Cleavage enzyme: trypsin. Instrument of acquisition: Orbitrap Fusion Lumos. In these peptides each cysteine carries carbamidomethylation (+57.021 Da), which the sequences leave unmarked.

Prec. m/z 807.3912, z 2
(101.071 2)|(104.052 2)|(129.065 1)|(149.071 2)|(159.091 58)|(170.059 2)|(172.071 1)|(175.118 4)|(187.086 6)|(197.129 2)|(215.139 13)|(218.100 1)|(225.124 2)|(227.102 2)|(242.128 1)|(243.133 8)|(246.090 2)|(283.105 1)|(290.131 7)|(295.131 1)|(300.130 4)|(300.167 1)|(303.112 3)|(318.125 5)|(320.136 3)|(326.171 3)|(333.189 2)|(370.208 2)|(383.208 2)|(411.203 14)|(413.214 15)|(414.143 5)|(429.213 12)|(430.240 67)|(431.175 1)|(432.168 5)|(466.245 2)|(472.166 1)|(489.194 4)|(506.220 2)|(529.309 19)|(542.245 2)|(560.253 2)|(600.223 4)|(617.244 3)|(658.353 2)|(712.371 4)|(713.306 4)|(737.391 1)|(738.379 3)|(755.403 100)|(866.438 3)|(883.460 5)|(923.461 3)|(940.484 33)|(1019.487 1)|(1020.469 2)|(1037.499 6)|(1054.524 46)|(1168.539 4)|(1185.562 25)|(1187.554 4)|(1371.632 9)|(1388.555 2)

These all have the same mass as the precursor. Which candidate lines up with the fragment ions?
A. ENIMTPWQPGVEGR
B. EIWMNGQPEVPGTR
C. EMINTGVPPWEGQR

B
Matched b and y ions per candidate: 1 for A, 14 for B and 1 for C.

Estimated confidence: very strong, 99%
Peak labels: 755.403 y7, 430.240 y4, 159.091 W immonium, 1054.524 y10, 940.484 y9, 1185.562 y11, 529.309 y5, 413.214 y4-NH3, 411.203 b3-H2O, 215.139 a2, 429.213 b3, 1371.632 y12, 243.133 b2, 290.131 WM-CO internal, 1037.499 y10-NH3, 318.125 WM internal, 883.460 y8, 432.168 WMN internal, 175.118 y1, 1168.539 y11-NH3, 300.130 NGQ internal, 713.306 b6-H2O, 489.194 WMNG internal, 738.379 y7-NH3, 303.112 MNG internal, 923.461 y9-NH3, 326.171 PEV internal, 866.438 y8-NH3, 227.102 PE internal, 658.353 y6, 560.253 b4, 197.129 VP internal, 333.189 y3, 225.124 b2-H2O, 542.245 b4-H2O, 246.090 MN internal, 104.052 M immonium, 101.071 Q immonium, 737.391 y7-H2O, 172.071 NG internal